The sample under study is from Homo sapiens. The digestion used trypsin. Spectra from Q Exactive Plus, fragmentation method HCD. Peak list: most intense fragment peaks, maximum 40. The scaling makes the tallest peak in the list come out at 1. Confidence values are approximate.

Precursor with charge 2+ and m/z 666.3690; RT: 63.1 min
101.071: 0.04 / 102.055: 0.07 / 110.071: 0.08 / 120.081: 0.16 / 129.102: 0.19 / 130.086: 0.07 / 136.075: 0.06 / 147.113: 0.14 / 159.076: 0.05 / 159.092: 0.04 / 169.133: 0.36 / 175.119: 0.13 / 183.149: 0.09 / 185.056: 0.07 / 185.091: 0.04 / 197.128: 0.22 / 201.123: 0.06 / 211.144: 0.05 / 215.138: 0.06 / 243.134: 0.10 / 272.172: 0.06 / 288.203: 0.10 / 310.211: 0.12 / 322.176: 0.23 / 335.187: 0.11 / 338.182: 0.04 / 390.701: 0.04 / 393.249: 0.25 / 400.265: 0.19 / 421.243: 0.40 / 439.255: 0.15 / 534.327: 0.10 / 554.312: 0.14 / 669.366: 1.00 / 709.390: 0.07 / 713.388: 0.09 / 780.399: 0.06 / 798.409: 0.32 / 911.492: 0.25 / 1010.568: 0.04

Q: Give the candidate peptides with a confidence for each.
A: [Gln->pyro-Glu]-QLPVLEPGDKPR - almost certain, 99%

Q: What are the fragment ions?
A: 175.119 = y1 | 272.172 = y2 | 400.265 = y3 | 669.366 = y6 | 335.187 = y6(2+) | 798.409 = y7 | 911.492 = y8 | 1010.568 = y9 | 554.312 = y10(2+) | 322.176 = b3 | 421.243 = b4 | 534.327 = b5 | 780.399 = y7-H2O | 390.701 = y7-H2O(2+) | 197.128 = a2 | 393.249 = a4 | 183.149 = LP-CO internal | 211.144 = LP internal | 215.138 = LE-CO internal | 243.134 = LE internal | 310.211 = LPV internal | 439.255 = PVLE internal | 101.071 = immonium Q | 102.055 = immonium E

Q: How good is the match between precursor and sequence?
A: Error in ppm: -0.8 (calculated m/z 666.3695).

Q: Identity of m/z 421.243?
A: Assignment for m/z 421.243: b4, i.e. the first 4 residues (QLPV), charge 1+.

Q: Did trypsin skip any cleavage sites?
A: Zero missed sites.

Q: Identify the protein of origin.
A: Rab9 effector protein with kelch motifs (RABEPK, Q7Z6M1), residues 3 to 14.